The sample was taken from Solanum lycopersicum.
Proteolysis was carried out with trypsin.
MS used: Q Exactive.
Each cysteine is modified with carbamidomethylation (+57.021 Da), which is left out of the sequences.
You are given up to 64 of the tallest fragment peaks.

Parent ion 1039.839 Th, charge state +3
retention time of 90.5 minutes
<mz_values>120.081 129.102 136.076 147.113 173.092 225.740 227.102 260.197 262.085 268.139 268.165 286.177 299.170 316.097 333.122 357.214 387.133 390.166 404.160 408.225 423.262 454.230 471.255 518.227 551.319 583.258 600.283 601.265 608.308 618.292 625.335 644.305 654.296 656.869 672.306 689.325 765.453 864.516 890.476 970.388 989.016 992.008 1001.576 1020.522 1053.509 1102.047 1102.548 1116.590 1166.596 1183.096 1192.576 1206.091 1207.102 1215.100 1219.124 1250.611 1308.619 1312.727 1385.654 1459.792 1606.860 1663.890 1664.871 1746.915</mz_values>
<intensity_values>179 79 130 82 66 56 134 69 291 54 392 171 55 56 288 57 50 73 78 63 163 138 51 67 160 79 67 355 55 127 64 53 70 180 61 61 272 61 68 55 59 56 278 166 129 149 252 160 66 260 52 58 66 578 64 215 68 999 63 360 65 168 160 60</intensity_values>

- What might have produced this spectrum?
  ATIANM(ox)APEYGATM(ox)GFFPVDHVTLQYLK
Confidence: 0.99

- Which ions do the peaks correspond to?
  {"147.113": "y1", "260.197": "y2", "423.262": "y3", "551.319": "y4", "765.453": "y6", "864.516": "y7", "1001.576": "y8", "1312.727": "y11", "656.869": "y11^2+", "1459.792": "y12", "1606.860": "y13", "1663.890": "y14", "992.008": "y17^2+", "1020.522": "y18^2+", "1102.047": "y19^2+", "1215.100": "y21^2+", "1250.611": "y22^2+", "173.092": "b2", "286.177": "b3", "357.214": "b4", "471.255": "b5", "618.292": "b6", "689.325": "b7", "129.102": "y1-H2O", "1746.915": "y15-CH4SO", "1183.096": "y21-CH4SO^2+", "1206.091": "y21-H2O^2+", "268.165": "b3-H2O", "454.230": "b5-NH3", "600.283": "b6-H2O", "601.265": "b6-NH3", "625.335": "b7-CH4SO", "672.306": "b7-NH3", "227.102": "internal-PE", "262.085": "internal-NM(ox)", "299.170": "internal-IAN", "333.122": "internal-ANM(ox)", "390.166": "internal-PEY", "404.160": "internal-ANM(ox)A", "518.227": "internal-PEYGA", "120.081": "F immonium", "136.076": "Y immonium", "1102.548": "y19^2+ isotope"}

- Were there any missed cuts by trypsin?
  Missed sites: 0.

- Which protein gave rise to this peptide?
  Aconitate hydratase (LOC101254008, A0A3Q7HBK4), residues 395 to 422.

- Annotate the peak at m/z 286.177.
  For m/z 286.177, the assignment is b3: the first 3 residues (ATI), charge 1+.